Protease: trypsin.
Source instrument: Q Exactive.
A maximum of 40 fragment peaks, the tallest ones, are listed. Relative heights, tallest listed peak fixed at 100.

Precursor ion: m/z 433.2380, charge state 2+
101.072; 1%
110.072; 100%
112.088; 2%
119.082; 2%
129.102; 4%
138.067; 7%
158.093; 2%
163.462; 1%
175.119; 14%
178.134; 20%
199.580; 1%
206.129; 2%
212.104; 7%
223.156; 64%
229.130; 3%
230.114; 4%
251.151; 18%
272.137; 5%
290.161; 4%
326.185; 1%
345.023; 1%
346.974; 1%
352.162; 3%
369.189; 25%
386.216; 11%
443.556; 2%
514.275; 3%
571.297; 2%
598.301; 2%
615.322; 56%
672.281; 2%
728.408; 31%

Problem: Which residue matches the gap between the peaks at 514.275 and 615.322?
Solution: A difference of 101.047 is observed; it matches threonine (T), residue mass 101.048.

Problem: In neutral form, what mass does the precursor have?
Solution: Subtract 1.00728 from the m/z and multiply the result by 2: 864.461 Da.

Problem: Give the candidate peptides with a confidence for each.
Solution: HITQPNR (prob. 99%)

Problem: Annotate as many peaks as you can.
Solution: immonium Q (101.072), immonium H (110.072), immonium R-NH3 (112.088), y1-NH3 (158.093), y1 (175.119), internal PN (212.104), a2 (223.156), internal TQ (230.114), b2 (251.151), y2-NH3 (272.137), y3-NH3 (369.189), y3 (386.216), y4 (514.275), y5-NH3 (598.301), y5 (615.322), y6 (728.408)

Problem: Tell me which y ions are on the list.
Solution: y1, y3, y4, y5 and y6.

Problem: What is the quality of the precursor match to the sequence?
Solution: The calculated m/z equals 433.2356; accordingly, the error equals +5.6 ppm.

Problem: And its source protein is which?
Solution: Ketosynthase family 3 (KS3) domain-containing protein (HMPREF9195_00727, A0AA87NND1, Treponema medium), residues 267 to 273.